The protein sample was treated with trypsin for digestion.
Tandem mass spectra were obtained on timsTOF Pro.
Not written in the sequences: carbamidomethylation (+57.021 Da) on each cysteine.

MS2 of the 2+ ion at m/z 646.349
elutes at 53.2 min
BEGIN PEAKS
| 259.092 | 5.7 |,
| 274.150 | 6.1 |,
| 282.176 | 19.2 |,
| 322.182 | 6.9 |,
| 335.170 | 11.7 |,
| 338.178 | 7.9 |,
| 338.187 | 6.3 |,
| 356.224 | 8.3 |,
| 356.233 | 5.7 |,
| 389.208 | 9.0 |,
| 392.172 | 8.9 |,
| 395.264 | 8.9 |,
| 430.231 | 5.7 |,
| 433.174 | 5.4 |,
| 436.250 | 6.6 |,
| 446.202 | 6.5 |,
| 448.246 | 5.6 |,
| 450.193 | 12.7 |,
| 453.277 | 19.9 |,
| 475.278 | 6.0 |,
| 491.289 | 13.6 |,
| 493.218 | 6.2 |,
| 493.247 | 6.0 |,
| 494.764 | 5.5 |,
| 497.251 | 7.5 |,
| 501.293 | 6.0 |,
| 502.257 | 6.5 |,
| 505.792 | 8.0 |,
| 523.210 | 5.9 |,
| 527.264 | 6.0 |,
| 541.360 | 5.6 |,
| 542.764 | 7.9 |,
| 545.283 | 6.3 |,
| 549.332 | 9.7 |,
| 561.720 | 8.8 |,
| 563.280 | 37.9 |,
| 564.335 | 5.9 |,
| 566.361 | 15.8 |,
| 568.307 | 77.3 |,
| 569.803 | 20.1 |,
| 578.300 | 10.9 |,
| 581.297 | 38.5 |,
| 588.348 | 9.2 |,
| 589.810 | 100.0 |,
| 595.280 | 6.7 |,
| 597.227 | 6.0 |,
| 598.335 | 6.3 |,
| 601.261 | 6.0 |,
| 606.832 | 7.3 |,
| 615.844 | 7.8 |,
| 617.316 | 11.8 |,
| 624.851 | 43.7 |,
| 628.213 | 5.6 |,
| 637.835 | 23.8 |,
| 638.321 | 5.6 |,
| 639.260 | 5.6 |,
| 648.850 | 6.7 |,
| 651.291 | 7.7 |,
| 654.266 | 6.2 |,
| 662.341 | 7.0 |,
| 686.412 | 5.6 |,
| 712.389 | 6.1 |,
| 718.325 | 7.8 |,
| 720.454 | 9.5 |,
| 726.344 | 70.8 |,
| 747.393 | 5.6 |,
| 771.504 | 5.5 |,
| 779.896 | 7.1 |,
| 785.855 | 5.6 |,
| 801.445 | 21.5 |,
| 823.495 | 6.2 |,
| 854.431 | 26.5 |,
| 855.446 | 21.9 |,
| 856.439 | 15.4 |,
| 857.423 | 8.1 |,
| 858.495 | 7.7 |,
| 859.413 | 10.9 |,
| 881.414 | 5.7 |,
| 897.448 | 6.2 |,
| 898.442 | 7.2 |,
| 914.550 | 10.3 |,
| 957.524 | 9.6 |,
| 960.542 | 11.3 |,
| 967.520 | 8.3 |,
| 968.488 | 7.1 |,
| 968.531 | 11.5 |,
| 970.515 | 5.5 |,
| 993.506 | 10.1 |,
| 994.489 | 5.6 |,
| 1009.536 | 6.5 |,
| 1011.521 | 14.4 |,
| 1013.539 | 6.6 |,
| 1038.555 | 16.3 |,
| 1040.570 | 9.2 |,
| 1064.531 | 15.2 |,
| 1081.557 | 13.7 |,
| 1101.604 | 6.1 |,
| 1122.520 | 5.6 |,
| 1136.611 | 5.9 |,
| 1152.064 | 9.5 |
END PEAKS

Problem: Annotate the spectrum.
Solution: 282.18 is b3, 335.17 is y3, 356.22 is internal ALK[Carbamyl], 395.26 is b4, 433.17 is y4-17, 450.19 is y4, 453.28 is internal PALK[Carbamyl], 497.25 is y8-17^2, 545.28 is y5-18, 549.33 is b5-17, 563.28 is y5, 566.36 is b5, 581.30 is y10-17^2, 589.81 is y10^2, 637.84 is p-17^2, 712.39 is b6-17, 726.34 is y6, 897.45 is y7, 957.52 is b8, 993.51 is y8-17, 1064.53 is y9-17, 1081.56 is y9

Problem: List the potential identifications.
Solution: LPALK[Carbamyl]YLDMGK, strong

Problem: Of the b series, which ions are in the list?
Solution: b3, b4, b5 and b8.

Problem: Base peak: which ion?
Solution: Ion: y10^2. m/z: 589.810. Corresponds to the last 10 residues (PALKYLDMGK), charge 2+.

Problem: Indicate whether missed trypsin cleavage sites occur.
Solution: There are none.

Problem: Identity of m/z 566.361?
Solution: Peak m/z 566.361 -> b5: the first 5 residues (LPALK), charge 1+.